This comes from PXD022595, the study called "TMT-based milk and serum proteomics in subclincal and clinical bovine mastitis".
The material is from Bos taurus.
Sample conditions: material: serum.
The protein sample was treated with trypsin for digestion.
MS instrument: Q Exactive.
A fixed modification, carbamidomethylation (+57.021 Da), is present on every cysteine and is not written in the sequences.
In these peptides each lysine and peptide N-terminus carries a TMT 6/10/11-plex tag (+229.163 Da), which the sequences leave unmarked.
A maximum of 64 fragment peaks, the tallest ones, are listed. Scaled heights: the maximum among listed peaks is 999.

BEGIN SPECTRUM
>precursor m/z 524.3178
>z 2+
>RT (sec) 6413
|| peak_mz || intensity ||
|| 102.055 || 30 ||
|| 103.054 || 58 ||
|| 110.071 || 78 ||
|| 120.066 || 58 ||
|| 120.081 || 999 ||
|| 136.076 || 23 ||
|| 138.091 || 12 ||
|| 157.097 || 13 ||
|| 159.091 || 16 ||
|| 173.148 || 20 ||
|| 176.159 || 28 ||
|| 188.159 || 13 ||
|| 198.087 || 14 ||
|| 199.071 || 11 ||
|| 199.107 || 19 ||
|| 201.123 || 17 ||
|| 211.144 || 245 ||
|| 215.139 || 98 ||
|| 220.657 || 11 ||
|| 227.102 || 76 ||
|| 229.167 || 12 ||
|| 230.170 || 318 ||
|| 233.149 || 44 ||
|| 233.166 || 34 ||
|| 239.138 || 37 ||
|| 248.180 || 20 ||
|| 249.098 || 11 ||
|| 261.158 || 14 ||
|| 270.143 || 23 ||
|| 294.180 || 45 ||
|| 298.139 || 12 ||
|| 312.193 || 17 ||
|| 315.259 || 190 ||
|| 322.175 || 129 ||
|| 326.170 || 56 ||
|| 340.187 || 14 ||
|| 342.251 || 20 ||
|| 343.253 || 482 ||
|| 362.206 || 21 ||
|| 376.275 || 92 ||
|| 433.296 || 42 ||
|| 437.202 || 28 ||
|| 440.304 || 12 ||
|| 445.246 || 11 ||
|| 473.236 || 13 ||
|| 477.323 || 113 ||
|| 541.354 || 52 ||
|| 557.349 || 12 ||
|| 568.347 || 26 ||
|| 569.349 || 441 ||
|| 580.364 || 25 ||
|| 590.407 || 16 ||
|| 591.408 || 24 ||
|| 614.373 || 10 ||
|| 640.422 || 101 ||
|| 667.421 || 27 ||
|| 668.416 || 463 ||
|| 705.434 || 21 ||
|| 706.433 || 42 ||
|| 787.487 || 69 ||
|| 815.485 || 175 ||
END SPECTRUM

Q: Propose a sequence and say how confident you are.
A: IPEVFLT, confident

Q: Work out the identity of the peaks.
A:
| m/z | ion |
|---|---|
| 120.066 | y1 |
| 233.149 | y2 |
| 343.253 | b1 |
| 440.304 | b2 |
| 569.349 | b3 |
| 668.416 | b4 |
| 815.485 | b5 |
| 102.055 | y1-H2O |
| 215.139 | y2-H2O |
| 362.206 | y3-H2O |
| 315.259 | a1 |
| 541.354 | a3 |
| 640.422 | a4 |
| 787.487 | a5 |
| 199.107 | int. PE-CO |
| 227.102 | int. PE |
| 233.166 | int. FL-CO |
| 261.158 | int. FL |
| 326.170 | int. PEV |
| 473.236 | int. PEVF |
| 120.081 | imm(F) |
| 230.170 | tag ion |

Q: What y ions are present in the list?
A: y1 and y2.

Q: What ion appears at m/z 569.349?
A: Identity of m/z 569.349: b3 - the first 3 residues (IPE), charge 1+.